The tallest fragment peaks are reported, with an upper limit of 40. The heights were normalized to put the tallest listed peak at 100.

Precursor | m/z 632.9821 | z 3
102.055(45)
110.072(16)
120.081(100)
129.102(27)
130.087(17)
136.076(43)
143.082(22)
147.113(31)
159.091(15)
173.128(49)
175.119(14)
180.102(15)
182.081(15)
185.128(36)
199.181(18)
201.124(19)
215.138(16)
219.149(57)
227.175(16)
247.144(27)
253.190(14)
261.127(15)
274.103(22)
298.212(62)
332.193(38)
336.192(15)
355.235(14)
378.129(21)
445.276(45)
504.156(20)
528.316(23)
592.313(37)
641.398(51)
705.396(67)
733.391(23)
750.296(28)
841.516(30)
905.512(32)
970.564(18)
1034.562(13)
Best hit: VFN(deam)DSGEIESIIM(ox)LGQK (90%)
Matched intensity: 70%; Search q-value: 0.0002; Protein: DNA-binding protein modulo (mod, P13469); Position in protein: 439-455; Neutral mass: 1895.924 Da; Order not shown by the fragments: V1-F2, N3-E7, S10-I11, G15-Q16
Fragment ions: 147.113 y1, 332.193 y3, 445.276 y4, 592.313 y5, 705.396 y6, 905.512 y8, 1034.562 y9, 247.144 b2, 750.296 b7, 129.102 y1-18, 130.087 y1-17, 528.316 y5-64, 641.398 y6-64, 841.516 y8-64, 219.149 a2, 173.128 internal SI-28, 199.181 internal II-28, 201.124 internal SI, 227.175 internal II, 261.127 internal IM(ox), 274.103 internal SGE, 378.129 internal FN(deam)D, 102.055 imm. E, 120.081 imm. F

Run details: Organism of origin: Drosophila melanogaster. The peptides result from digestion with trypsin. Setup: Q Exactive, HCD.